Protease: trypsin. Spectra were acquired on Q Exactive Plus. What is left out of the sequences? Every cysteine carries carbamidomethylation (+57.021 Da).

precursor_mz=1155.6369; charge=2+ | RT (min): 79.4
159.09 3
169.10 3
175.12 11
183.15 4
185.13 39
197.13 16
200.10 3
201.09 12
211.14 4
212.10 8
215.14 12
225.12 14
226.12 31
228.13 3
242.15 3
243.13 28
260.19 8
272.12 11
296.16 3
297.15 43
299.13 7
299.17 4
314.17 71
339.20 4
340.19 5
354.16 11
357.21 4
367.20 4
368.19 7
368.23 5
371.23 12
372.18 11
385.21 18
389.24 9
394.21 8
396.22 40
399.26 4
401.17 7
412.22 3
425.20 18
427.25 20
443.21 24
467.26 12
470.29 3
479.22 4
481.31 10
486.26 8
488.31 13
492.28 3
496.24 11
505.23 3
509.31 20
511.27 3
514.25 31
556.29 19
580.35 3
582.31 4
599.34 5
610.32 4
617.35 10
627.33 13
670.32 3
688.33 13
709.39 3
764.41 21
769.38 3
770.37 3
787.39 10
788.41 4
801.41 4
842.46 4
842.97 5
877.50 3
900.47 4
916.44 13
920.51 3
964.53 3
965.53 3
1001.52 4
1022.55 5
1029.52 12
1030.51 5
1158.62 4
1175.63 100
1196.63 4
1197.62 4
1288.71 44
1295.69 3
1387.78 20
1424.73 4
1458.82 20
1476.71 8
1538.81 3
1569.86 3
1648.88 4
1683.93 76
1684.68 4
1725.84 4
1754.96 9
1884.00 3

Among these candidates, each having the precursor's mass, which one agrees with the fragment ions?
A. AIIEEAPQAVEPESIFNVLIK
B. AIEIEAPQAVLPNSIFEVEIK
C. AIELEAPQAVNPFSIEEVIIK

B, that is, AIEIEAPQAVLPNSIFEVEIK. Ion matches (b and y): 14 for A, 21 for B and 14 for C.

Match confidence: 99%
Assigned peaks:
169.10	AP internal
183.15	LP-CO internal
185.13	b2
200.10	QA internal
201.09	EA internal
211.14	LP internal
212.10	PN internal
215.14	IE-CO internal
225.12	IE-H2O internal
226.12	PQ internal
243.13	IE internal
260.19	y2
296.16	b3-H2O
297.15	APQ internal
299.13	PNS internal
299.17	QAV internal
314.17	b3
354.16	EIE-H2O internal
368.19	APQA internal
371.23	y3-H2O
372.18	EIE internal
389.24	y3
396.22	PQAV internal
399.26	a4
412.22	LPNS internal
427.25	b4
443.21	EIEA internal
470.29	y4-H2O
488.31	y4
505.23	FEVE internal
509.31	PQAVL internal
556.29	b5
599.34	y5-H2O
617.35	y5
627.33	b6
688.33	PNSIFE internal
764.41	y6
842.46	y15 2+
842.97	y15 2+ 13C
877.50	y7
964.53	y8
965.53	y8 13C
1022.55	b10
1175.63	y10
1288.71	y11
1387.78	y12
1458.82	y13
1683.93	y15
1754.96	y16
1884.00	y17